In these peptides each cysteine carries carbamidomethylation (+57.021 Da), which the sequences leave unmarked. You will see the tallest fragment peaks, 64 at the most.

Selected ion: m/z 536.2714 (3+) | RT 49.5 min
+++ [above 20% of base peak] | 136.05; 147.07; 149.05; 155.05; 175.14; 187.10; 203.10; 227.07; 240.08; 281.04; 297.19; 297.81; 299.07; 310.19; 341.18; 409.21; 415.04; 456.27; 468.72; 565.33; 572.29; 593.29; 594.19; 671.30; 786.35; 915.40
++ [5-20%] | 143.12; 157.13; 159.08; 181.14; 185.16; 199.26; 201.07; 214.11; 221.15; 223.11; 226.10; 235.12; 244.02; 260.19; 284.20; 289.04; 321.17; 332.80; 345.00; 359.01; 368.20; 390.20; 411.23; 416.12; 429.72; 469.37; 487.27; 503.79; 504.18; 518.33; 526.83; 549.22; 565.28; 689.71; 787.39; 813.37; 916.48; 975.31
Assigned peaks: 175.14 y1 +R, 409.21 y3 +AY, 572.29 y4 +Y, 671.30 y5 +V, 786.35 y6 +D, 915.40 y7 +E, 456.27 b4, 593.29 b5 +H, 297.19 b5^2, 411.23 b7^2 +VE, 468.72 b8^2 +D, 518.33 b9^2 +V, 157.13 y1-18, 321.17 y2-17, 565.33 a5, 136.05 Imm-Y, 594.19 b5 iso1, 787.39 y6 iso1, 916.48 y7 iso1
Possible peptides: {"IREGHVEDVYAYR": "99%"}
Modified residues: none; Molecular formula: C71H107N21O22; Bond coverage: 8 of 12; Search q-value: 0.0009; From protein: Isocitrate dehydrogenase kinase/phosphatase (aceK, Q8X607); Residues: 552-564; Species: Escherichia coli; Measured neutral mass: 1605.792 Da

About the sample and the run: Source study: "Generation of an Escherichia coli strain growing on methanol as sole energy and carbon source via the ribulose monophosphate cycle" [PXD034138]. The sample material stems from Escherichia coli. Protein cleavage by trypsin. Instrument = Orbitrap Fusion Lumos. Fragment tolerance: 0.5 m/z.